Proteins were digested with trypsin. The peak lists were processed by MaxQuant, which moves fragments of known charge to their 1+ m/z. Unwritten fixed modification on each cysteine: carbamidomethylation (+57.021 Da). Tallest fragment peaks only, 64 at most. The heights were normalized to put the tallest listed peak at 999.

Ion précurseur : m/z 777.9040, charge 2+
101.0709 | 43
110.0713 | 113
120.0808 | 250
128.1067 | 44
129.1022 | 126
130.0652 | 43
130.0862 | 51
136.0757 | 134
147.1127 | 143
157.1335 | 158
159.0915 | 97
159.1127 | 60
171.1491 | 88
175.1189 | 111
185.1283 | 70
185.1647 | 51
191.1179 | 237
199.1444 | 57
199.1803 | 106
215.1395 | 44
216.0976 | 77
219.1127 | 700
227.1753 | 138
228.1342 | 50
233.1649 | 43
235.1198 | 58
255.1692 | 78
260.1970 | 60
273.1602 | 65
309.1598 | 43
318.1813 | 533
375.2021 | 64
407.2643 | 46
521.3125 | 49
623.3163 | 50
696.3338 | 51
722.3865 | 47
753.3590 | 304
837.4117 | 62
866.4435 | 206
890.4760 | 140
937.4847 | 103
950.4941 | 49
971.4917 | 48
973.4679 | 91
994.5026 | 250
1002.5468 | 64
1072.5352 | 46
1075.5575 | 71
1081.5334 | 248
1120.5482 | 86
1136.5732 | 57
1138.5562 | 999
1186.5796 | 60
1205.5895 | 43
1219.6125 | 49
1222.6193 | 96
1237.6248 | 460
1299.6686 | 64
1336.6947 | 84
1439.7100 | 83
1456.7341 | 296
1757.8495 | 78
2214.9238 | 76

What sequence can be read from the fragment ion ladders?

For the precursor at m/z 777.9040 in charge state 2+, the neutral mass is 1553.793 Da.

y ladder as read from the C-terminus, with water plus a proton (19.018) as the base:
y1 147.1127: +128.0949 = K
y2 260.1970: +113.0843 = L/I
y3 407.2643: +147.0673 = F
y5 696.3338: +289.0695 = perhaps C(+57.02) + E (order unknown)
y6 753.3590: +57.0252 = G
y7 866.4435: +113.0845 = L/I
y8 937.4847: +71.0412 = A
y9 994.5026: +57.0179 = G
y10 1081.5334: +87.0308 = S
y11 1138.5562: +57.0228 = G
y12 1237.6248: +99.0686 = V
y13 1336.6947: +99.0699 = V
Spacing between the final y ion and MH+: 218.11 = perhaps A + F (order unknown)

b-ion ladder, read starting at the N-terminus, from a single proton (1.007):
b2 219.1127: +218.1054 = perhaps A + F (order unknown)
b3 318.1813: +99.0686 = V

These steps get as far as [gap 218.1054]VVGSGALG[gap 289.0695]FLK, leaving the gaps open. L = Leu or Ile.

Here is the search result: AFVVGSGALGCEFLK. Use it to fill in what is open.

218.1054 = AF (calculated 218.106)
289.0695 = C[+57.0215]E (calculated 289.073)
The peptide's calculated mass is 1553.791 Da.

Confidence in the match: 99%
What each peak is:
  120.08 Imm-F
  129.10 y1-H2O+
  130.09 y1-NH3+
  147.11 y1+
  157.13 int. AL-CO
  171.15 int. VV-CO
  185.13 int. AL
  191.12 a2+
  199.14 int. VV
  216.10 int. SGA
  219.11 b2+
  260.20 y2+
  318.18 b3+
  407.26 y3+
  696.33 y5+
  753.36 y6+
  866.44 y7+
  937.48 y8+
  994.50 y9+
  1081.53 y10+
  1120.55 y11-H2O+
  1138.56 y11+
  1219.61 y12-H2O+
  1237.62 y12+
  1336.69 y13+